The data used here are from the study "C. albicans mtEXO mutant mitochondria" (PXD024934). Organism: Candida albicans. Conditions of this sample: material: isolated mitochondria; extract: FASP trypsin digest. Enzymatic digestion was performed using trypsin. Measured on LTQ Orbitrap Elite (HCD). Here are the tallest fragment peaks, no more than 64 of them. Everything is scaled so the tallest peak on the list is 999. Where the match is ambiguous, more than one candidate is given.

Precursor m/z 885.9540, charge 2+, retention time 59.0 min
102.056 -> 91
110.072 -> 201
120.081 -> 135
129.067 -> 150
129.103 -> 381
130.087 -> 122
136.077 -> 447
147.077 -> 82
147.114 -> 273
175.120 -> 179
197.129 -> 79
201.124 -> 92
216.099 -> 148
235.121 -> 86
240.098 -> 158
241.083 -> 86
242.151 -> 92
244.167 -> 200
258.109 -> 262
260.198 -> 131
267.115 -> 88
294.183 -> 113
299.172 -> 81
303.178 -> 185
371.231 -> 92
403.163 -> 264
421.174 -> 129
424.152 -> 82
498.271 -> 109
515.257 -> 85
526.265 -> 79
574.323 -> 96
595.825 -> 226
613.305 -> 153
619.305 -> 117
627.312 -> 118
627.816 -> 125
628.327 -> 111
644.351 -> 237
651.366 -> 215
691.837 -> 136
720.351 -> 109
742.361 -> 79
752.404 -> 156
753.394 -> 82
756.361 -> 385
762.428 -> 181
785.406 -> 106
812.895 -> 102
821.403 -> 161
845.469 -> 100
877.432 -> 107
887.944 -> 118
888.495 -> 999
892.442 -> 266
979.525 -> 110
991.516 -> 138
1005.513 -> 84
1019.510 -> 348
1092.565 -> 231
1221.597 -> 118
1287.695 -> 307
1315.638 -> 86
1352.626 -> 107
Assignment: RTGNWGIYAPHEELK, 0.90
Modified residues: none
Theoretical neutral mass: 1769.8849 Da
Precursor mass error: +4.8 ppm
Bond coverage: 6 of 14
Organism: Candida albicans
Precursor neutral mass: 1769.893 Da
Residues whose order the peaks leave open: R1-I7, Y8-A9, P10-H11
Matched peaks: immonium E (102.056) | immonium H (110.072) | y1-H2O+ (129.103) | y1-NH3+ (130.087) | immonium Y (136.077) | y1+ (147.114) | y2+ (260.198) | y3-H2O+ (371.231) | b11++ (627.312) | b11++ M+1 (627.816) | b12++ (691.837) | y12-NH3++ (720.351) | y6+ (752.404) | b13++ (756.361) | b7+ (785.406) | b14++ (812.895) | parent-NH3++ (877.432) | a9+ (991.516) | b9+ (1019.510)